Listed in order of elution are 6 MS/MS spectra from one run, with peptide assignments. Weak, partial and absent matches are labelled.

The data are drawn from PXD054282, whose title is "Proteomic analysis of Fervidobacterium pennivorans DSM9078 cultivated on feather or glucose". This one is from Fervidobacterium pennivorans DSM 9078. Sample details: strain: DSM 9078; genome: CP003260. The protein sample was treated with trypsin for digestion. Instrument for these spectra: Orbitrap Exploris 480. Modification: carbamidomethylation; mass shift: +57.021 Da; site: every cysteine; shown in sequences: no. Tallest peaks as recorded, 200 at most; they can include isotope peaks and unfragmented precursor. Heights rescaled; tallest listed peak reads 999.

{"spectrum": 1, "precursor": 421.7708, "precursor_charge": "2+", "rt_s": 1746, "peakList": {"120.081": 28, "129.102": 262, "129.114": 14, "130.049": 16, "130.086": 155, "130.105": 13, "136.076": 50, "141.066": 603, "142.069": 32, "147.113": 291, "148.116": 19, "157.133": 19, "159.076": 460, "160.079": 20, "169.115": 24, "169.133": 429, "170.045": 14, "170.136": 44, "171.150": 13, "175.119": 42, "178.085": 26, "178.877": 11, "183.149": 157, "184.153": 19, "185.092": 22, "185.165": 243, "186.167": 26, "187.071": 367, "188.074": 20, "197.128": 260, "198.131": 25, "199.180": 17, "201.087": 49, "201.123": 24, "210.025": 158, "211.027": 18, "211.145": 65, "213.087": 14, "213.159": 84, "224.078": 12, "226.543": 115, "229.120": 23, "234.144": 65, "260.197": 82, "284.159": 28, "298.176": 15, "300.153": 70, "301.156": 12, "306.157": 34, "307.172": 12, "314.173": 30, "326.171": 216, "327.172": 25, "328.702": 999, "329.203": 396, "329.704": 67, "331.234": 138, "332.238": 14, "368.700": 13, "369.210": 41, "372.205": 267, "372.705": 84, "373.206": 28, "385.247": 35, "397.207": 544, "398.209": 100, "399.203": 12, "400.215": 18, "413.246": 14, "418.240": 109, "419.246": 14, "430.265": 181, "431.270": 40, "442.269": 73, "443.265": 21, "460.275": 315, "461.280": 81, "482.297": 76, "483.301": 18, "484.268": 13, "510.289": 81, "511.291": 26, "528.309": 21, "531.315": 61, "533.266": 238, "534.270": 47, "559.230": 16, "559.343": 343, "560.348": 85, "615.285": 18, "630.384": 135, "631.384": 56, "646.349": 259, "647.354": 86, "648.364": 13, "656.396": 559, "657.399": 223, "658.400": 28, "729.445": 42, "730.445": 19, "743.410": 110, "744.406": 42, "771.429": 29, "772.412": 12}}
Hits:
- IVVTPVSK (90%)
Fragment assignments: 129.102: y1-H2O+; 130.086: y1-NH3+; 147.113: y1+; 148.116: y1+ isotope; 185.165: a2+; 186.167: a2+ isotope; 213.159: b2+; 234.144: y2+; 430.265: y4+; 431.270: y4+ isotope; 531.315: y5+; 630.384: y6+; 631.384: y6+ isotope; 729.445: y7+; 730.445: y7+ isotope
Likely co-fragmented peptide: ADPVEAIK [z=2] - 187.071: b2+; 260.197: y2+; 331.234: y3+; 460.275: y4+; 559.343: y5+; 656.396: y6+; 771.429: y7+

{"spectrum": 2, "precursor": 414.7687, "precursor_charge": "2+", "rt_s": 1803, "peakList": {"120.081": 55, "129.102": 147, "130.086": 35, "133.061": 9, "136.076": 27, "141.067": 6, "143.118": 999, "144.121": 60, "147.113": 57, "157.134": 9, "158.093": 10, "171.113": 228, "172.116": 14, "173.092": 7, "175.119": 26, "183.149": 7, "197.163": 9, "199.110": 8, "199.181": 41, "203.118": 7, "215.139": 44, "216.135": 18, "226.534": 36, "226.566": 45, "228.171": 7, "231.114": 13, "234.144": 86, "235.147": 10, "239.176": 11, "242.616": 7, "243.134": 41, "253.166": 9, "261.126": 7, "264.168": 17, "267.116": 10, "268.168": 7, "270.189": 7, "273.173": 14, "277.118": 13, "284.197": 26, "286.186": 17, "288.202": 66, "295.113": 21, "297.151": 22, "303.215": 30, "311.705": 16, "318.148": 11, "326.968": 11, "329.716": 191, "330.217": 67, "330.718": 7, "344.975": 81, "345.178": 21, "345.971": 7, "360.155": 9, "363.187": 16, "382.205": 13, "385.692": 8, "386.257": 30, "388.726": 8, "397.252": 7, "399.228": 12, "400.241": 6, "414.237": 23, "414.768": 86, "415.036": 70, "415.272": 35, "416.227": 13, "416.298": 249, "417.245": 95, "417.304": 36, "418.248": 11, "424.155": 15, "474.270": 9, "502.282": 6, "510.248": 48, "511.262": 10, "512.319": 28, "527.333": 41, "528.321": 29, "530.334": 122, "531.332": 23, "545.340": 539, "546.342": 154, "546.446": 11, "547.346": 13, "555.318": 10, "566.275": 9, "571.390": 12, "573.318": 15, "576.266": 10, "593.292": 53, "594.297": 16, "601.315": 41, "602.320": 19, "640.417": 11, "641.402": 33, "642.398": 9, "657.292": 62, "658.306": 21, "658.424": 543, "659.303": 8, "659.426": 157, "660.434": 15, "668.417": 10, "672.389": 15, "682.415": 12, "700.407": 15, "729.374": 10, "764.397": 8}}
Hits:
- GLIELRK (65%)
Fragment assignments: 129.102: y1-H2O+; 130.086: y1-NH3+; 143.118: a2+; 144.121: a2+ isotope; 147.113: y1+; 171.113: b2+; 172.116: b2+ isotope; 215.139: IE-CO internal; 243.134: IE internal; 264.168: y4-H2O++; 273.173: y4++; 284.197: b3+; 286.186: y2-NH3+; 303.215: y2+; 329.716: y5++; 330.217: y5++ isotope; 330.718: y5++ 2nd isotope; 386.257: y6++; 414.768: parent++; 415.272: parent++ isotope; 512.319: IELR internal; 527.333: y4-H2O+; 528.321: y4-NH3+; 545.340: y4+; 546.342: y4+ isotope; 547.346: y4+ 2nd isotope; 640.417: y5-H2O+; 641.402: y5-NH3+; 658.424: y5+; 659.426: y5+ isotope; 660.434: y5+ 2nd isotope; 682.415: b6+

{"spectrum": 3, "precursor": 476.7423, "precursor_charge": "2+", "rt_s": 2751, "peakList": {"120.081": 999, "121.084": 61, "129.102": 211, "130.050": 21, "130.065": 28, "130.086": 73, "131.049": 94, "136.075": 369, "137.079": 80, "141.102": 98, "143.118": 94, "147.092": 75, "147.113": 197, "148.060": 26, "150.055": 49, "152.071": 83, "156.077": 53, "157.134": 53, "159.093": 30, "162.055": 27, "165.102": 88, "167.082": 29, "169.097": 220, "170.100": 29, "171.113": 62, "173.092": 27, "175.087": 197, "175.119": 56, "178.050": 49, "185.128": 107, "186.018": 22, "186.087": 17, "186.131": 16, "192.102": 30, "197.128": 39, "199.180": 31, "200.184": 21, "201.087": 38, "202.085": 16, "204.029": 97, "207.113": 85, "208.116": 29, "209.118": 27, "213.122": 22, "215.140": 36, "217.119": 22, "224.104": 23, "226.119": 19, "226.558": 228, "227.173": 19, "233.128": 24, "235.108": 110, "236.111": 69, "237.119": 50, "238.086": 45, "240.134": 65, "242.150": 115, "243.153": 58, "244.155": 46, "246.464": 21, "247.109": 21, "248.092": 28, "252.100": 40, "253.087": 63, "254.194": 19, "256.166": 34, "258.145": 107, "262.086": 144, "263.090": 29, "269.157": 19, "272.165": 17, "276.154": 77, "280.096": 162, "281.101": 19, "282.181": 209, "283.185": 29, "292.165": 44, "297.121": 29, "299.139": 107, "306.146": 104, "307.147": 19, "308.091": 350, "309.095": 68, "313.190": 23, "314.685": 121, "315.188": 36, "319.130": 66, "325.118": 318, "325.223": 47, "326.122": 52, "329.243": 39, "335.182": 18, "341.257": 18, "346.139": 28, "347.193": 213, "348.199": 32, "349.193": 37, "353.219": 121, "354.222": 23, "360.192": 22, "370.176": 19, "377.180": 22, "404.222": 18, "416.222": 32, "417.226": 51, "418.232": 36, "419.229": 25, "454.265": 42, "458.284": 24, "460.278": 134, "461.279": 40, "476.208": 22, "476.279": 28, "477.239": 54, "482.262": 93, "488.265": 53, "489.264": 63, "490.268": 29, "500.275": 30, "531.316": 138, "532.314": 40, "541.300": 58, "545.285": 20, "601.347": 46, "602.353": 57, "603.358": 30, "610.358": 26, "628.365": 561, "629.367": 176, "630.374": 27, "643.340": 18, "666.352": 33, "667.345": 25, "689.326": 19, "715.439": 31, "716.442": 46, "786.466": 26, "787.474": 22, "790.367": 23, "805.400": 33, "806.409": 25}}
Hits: no peptide assigned

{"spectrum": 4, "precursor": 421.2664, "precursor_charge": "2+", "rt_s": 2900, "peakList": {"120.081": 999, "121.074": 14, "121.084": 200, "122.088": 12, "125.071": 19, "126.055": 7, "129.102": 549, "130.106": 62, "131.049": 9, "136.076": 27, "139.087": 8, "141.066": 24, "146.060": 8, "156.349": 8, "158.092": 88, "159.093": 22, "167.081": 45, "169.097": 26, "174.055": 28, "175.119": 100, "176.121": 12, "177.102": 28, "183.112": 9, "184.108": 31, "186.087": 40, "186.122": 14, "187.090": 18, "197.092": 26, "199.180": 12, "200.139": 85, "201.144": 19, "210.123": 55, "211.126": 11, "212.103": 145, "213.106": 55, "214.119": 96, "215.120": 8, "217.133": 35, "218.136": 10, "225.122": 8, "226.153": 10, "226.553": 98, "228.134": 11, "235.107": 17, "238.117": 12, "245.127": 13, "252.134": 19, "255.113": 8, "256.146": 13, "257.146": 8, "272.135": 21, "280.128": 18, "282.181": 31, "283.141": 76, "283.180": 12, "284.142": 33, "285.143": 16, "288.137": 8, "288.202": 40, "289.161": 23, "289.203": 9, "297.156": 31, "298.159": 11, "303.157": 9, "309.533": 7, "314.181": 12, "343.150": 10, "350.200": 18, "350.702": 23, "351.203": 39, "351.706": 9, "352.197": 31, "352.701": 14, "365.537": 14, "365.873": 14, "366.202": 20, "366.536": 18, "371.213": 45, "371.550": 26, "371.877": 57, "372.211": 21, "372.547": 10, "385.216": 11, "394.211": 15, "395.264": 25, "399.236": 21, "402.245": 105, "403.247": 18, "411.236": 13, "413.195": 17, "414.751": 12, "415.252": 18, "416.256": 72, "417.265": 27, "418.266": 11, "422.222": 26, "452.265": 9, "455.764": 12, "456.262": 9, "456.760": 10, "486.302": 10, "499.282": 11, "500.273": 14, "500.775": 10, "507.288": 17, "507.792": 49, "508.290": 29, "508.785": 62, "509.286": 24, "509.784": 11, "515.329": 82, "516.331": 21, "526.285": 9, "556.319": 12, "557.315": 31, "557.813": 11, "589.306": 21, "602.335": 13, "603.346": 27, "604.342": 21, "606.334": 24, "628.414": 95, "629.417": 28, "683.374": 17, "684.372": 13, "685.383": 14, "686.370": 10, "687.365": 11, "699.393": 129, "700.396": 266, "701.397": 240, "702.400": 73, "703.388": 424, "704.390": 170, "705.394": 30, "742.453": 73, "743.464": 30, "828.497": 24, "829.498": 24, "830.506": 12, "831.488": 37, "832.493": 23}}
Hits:
- VNLLINR (90%)
Fragment assignments: 158.092: y1-NH3+; 175.119: y1+; 176.121: y1+ isotope; 186.122: a2+; 197.092: b2-NH3+; 214.119: b2+; 272.135: y2-NH3+; 289.161: y2+; 385.216: y3-NH3+; 402.245: y3+; 403.247: y3+ isotope; 515.329: y4+; 516.331: y4+ isotope; 628.414: y5+; 629.417: y5+ isotope; 742.453: y6+; 743.464: y6+ isotope

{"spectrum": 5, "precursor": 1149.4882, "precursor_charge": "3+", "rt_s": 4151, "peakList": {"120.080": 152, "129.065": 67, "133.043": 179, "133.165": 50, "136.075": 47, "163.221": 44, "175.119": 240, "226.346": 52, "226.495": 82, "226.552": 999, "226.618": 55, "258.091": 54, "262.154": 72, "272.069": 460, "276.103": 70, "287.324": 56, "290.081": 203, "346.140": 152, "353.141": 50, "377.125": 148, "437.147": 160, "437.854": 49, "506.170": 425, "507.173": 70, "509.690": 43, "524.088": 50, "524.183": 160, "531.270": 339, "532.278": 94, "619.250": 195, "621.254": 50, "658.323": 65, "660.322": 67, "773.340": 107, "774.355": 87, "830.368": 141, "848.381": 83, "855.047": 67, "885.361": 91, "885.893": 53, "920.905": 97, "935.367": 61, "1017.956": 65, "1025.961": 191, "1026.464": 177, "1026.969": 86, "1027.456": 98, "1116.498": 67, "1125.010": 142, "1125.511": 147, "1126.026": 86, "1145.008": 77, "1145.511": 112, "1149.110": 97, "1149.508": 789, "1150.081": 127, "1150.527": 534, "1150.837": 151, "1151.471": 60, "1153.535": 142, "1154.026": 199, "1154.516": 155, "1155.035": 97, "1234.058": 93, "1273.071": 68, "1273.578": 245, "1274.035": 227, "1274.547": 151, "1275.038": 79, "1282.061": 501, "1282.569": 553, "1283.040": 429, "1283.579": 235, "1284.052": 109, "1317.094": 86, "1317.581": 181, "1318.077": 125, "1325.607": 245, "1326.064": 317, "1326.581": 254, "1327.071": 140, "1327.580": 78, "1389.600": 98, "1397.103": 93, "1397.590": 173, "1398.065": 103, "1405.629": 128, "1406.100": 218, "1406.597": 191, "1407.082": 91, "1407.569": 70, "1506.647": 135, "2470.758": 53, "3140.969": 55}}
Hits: unassigned

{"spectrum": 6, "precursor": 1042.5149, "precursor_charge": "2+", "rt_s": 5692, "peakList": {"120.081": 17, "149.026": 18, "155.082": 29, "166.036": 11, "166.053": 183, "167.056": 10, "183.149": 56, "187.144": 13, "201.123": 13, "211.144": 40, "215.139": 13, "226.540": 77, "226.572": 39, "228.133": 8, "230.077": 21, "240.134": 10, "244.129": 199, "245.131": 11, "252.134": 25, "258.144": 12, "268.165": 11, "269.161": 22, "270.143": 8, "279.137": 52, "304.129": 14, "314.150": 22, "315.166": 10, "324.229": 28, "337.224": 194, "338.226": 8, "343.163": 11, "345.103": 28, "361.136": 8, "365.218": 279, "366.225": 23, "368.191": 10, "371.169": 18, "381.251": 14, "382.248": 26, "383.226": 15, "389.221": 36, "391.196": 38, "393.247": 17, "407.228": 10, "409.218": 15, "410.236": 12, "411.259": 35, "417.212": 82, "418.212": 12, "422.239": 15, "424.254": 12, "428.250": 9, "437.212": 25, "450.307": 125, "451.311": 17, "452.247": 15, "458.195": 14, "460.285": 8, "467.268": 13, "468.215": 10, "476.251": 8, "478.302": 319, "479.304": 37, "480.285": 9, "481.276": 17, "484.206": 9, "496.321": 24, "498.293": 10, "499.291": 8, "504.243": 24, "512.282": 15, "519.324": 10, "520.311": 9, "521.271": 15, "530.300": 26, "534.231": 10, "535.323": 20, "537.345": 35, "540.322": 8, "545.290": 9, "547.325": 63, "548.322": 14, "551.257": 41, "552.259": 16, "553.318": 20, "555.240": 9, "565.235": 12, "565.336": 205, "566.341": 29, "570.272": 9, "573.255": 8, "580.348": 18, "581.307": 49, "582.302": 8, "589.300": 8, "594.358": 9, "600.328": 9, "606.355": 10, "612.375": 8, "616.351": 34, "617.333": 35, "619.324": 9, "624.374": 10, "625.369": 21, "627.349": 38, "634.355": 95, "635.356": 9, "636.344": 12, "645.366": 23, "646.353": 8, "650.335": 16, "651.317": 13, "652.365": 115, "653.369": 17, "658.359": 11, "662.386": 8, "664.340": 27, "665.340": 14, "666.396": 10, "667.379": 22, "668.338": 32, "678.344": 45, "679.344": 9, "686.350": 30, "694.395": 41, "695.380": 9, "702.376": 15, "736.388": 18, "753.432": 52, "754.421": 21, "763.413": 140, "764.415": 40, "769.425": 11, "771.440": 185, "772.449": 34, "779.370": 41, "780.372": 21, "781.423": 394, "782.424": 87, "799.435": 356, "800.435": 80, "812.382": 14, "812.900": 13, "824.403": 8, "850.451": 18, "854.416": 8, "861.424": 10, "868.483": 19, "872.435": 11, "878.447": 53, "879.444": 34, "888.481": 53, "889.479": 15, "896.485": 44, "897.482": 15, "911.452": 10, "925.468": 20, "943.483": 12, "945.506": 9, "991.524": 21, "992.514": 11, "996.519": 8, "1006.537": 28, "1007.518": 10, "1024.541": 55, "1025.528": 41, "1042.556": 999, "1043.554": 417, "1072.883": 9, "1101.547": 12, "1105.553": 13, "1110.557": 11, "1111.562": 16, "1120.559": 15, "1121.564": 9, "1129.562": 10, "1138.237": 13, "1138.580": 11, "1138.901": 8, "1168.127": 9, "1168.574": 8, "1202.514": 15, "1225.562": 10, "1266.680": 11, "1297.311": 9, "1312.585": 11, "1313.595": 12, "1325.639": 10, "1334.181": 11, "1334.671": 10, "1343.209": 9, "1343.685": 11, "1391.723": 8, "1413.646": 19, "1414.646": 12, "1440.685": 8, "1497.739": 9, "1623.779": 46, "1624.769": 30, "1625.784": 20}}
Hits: none found